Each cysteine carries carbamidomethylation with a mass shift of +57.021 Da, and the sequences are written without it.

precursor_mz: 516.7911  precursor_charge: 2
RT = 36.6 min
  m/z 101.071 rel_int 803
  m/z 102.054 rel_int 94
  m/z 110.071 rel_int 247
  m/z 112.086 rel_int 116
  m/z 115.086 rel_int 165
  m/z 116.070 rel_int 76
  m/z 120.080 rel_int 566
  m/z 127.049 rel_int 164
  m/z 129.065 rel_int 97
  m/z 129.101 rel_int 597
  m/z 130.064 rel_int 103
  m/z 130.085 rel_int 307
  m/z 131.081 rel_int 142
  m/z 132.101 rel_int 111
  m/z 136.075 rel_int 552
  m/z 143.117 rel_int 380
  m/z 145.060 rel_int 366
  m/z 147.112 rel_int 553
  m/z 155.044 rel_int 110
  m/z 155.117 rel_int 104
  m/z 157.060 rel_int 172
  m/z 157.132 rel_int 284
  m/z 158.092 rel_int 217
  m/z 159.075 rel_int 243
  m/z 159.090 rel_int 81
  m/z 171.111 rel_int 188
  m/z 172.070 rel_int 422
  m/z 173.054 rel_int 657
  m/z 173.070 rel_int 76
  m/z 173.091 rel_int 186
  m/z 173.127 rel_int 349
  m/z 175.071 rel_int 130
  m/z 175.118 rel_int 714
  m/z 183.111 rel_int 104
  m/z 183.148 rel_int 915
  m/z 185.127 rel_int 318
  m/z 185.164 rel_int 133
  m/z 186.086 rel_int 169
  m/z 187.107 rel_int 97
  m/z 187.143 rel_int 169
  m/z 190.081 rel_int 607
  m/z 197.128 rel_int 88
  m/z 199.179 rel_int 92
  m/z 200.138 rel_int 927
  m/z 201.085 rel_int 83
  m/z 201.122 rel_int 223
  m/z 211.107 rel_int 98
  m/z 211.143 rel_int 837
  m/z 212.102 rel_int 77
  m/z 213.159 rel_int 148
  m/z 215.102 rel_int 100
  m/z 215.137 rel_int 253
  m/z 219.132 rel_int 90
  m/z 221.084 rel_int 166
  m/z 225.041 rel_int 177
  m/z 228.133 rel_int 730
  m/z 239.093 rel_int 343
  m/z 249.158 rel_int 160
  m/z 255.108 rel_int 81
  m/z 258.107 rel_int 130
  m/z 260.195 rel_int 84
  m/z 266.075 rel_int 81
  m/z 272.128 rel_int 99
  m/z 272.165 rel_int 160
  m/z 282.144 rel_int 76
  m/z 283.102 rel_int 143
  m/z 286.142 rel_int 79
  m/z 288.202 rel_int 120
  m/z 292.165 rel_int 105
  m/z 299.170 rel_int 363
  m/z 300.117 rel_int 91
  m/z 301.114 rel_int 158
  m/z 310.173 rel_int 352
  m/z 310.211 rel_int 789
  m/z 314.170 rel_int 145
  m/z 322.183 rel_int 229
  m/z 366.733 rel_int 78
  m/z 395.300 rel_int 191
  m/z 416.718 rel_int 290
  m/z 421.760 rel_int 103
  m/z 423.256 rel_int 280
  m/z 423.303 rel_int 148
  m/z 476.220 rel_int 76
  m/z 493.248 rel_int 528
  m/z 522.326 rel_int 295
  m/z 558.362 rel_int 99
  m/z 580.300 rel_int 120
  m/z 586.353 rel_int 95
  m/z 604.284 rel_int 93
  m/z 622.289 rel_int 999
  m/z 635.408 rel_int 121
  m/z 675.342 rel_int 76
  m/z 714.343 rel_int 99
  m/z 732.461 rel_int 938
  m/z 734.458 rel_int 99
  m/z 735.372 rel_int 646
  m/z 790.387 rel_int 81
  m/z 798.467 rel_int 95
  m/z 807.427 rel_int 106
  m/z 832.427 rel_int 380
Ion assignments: imm Q (101.071), y1-H2O (129.101), y1-NH3 (130.085), imm Y (136.075), a2 (145.060), y1 (147.112), b2-H2O (155.044), b2 (173.054), b3-H2O (283.102), y2-H2O (292.165), b3 (301.114), y2 (310.173), int. PIV (310.211), y6^2 (366.733), y3 (423.256), y4 (522.326), int. PIVLY (586.353), y5 (635.408), y6 (732.461)
Sequences that fit:
  DGQPIVLYK (prob. 0.99)
Modifications: none
Calculated monoisotopic mass: 1031.5651 Da
Neutral mass: 1031.568 Da
Order taken from the database: D1-G2

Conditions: Proteins were digested with trypsin. The instrument in this experiment was Q Exactive HF-X.